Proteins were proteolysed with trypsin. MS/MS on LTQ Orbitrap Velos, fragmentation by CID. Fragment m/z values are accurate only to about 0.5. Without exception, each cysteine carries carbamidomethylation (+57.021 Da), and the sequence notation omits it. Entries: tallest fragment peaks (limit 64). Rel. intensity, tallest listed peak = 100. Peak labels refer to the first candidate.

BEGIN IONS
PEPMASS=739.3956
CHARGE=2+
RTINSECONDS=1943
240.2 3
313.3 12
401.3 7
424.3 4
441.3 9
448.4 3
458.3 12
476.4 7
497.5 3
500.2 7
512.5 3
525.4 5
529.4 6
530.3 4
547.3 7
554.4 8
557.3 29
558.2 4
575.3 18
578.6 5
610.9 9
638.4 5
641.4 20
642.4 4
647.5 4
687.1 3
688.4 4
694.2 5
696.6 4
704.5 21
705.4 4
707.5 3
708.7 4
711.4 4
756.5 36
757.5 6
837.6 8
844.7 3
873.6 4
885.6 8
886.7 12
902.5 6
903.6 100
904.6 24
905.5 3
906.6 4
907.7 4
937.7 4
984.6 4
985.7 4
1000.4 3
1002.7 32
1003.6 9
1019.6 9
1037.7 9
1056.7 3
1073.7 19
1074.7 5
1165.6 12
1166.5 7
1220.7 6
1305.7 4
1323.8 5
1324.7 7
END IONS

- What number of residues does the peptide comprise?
  Residue count: 14.

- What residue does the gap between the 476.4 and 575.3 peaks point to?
  Difference 98.9, in line with valine (V) (residue mass 99.1).

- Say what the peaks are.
  903.6	y8
756.5	y7
1002.7	y9
557.3	b6-H2O
904.6	y8 13C
704.5	b7-H2O
641.4	y6
1073.7	y10
575.3	b6
313.3	y3
458.3	b5-H2O
1165.6	b11
610.9	y11++
1003.6	y9 13C
441.3	y4
1019.6	b10-H2O
1037.7	b10
837.6	b8
885.6	y8-H2O
554.4	y5
1166.5	b11 13C
476.4	b5
757.5	y7 13C
1220.7	y11
1074.7	y10 13C
1323.8	b13
906.6	b9-H2O
984.6	y9-H2O
642.4	y6 13C
705.4	b7-H2O 13C
424.3	y4-NH3
1305.7	b13-H2O
558.2	b6-H2O 13C
448.4	a5
240.2	b3-H2O
1056.7	y10-NH3

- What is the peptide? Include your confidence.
  * GSIFAVFDSIQSAK(+8.01) 99%